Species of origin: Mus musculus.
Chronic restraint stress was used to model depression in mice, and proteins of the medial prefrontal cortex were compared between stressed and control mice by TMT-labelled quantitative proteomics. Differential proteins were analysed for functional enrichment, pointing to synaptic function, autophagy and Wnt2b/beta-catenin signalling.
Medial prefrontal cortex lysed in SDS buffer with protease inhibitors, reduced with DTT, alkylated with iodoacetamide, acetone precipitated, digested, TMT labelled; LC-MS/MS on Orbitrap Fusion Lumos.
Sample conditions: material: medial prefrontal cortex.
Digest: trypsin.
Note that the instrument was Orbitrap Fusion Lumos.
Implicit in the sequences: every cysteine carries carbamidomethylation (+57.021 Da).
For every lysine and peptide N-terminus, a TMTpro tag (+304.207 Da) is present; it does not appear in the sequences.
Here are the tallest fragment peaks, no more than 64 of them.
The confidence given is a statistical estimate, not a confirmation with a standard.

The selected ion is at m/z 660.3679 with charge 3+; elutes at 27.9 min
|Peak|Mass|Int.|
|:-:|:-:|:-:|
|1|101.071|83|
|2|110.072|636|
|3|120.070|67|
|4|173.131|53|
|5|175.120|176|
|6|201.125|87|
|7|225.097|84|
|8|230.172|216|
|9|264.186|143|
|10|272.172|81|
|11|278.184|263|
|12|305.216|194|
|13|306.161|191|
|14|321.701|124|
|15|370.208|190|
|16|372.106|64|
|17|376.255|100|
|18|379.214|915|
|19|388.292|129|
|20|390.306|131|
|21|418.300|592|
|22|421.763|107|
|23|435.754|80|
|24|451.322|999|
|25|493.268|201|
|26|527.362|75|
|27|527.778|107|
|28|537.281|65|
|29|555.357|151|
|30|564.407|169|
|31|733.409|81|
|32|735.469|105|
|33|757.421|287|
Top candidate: LHSDIDSGDGNIK 0.90
Elemental formula: C72[13C]14H141N19[15N]4O29 | Calculated monoisotopic mass: 1978.0617 Da | Error: +10.2 ppm | Matched intensity: 75% | Bond coverage: 9 of 12 | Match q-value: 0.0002 | Order not shown by the fragments: S7-D9, G10-N11
Peak annotations: imm. H (110.07), b(2)++ (278.18), intact tag (305.22), b(3)++ (321.70), b(4)-H2O++ (370.21), b(4)++ (379.21), a(1)+ (390.31), b(1)+ (418.30), b(5)++ (435.75), y(1)+ (451.32), b(6)++ (493.27), a(2)+ (527.36), b(7)-H2O++ (527.78), b(2)+ (555.36), y(2)+ (564.41), y(4)+ (735.47), b(4)+ (757.42)